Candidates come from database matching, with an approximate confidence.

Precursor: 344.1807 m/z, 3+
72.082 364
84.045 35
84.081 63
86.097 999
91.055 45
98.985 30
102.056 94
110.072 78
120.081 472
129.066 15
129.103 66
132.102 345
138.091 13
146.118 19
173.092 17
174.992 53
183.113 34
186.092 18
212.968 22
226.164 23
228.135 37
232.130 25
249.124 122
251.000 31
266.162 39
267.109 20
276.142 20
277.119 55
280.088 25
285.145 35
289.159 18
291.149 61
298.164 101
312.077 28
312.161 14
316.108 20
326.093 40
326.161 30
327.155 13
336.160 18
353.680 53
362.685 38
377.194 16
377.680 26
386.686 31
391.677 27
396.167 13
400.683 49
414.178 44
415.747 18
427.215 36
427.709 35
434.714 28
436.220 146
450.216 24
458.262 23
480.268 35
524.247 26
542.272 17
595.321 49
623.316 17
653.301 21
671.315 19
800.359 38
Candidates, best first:
1. FEHKEEVL (98%)
Modified residues: none
Calculated monoisotopic mass: 1029.5131 Da
Error: +6.9 ppm
Bond coverage: 6 of 7
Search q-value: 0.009
From protein: Guanine nucleotide-binding protein-like 3-like protein (GNL3L, Q9NVN8)
Location: 99-106
Measured neutral mass: 1029.520 Da
Order not shown by the fragments: F1-E2
Fragment ions: [(132.102, "y1+"), (277.119, "b2+"), (414.178, "b3+"), (542.272, "b4+"), (671.315, "b5+"), (336.160, "b5++"), (800.359, "b6+"), (400.683, "b6++"), (450.216, "b7++"), (396.167, "b3-H2O+"), (653.301, "b5-H2O+"), (327.155, "b5-H2O++"), (391.677, "b6-H2O++"), (249.124, "a2+"), (266.162, "int. HK"), (267.109, "int. EH"), (524.247, "int. EHKE"), (72.082, "imm. V"), (84.045, "imm. E-H2O"), (84.081, "imm. K-NH3"), (86.097, "imm. L/I"), (102.056, "imm. E"), (110.072, "imm. H"), (120.081, "imm. F")]

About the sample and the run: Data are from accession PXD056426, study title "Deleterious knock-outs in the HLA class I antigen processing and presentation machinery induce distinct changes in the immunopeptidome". Species sampled: Homo sapiens. Experimental condition: strain: HAP1; material: cultured cells; extract: HLA class I immunopeptides (W6/32 immunoprecipitation). Keep in mind that nobody digested this sample with a protease before measuring it. For these measurements the instrument was Q Exactive HF and fragmentation was done by HCD.